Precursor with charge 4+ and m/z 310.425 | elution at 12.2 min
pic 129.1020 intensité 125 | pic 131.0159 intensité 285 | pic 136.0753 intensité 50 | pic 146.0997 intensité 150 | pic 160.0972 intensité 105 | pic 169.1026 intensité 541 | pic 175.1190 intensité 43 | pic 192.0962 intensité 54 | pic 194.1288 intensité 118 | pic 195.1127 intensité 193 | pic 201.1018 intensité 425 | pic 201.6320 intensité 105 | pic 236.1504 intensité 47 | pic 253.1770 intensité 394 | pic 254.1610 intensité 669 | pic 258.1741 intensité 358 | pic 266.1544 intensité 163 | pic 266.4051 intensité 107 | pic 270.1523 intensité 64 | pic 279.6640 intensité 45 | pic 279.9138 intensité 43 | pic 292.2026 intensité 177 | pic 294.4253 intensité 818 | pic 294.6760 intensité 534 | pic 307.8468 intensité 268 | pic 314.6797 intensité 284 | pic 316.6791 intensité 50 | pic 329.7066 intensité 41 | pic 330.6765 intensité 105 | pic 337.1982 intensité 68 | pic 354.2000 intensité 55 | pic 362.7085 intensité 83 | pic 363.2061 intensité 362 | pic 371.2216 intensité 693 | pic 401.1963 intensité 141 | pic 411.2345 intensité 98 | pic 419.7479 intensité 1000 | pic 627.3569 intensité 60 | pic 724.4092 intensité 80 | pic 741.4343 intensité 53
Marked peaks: 192.0962: b3-H2O^2+; 195.1127: PP internal; 201.1018: b3^2+; 236.1504: b2-H2O; 254.1610: b2; 258.1741: y4^2+; 294.4253: p-CH4SO^4+; 294.6760: p-CH4SO^4+ isotope; 337.1982: b3-CH4SO; 362.7085: y6-NH3^2+; 371.2216: y6^2+; 401.1963: b3; 411.2345: y7-NH3^2+; 419.7479: y7^2+; 627.3569: y5-NH3; 724.4092: y6-NH3; 741.4343: y6
Match: RPM(ox)PPEARRL (0.90)
PTMs: oxidation on M3; Molecular formula: C52H91N19O14S; Explained intensity: 59%; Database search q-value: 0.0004; Observed mass: 1237.671 Da

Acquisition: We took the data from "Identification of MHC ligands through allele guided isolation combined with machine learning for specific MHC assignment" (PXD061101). Organism: Homo sapiens. The study tests how the acetonitrile concentration used to elute MHC class I ligands from C18 cartridges changes which ligands are recovered, including modified peptides and allele-specific ligands. Immunoprecipitated MHC eluates from one cell line lysate were split and eluted with 5%, 20%, 35%, 50% acetonitrile or a sequential mix. The data also support a new MHC class I ligand prediction algorithm. W6/32 immunoprecipitation of MHC class I from CHAPS lysates, TFA elution, split onto C18 Sep-Pak with 5/20/35/50% ACN or sequential elution, C18 desalting; nanoLC (EASY-nLC 1200, C18-AQ, 44 min) on Orbitrap Exploris 480 / Q Exactive, DDA. Sample details: strain: LP-1; material: cell line MHC class I immunopeptides; extract: sequential acetonitrile elution (mix). The workflow contained no protease digestion step. Method used for fragmentation: HCD.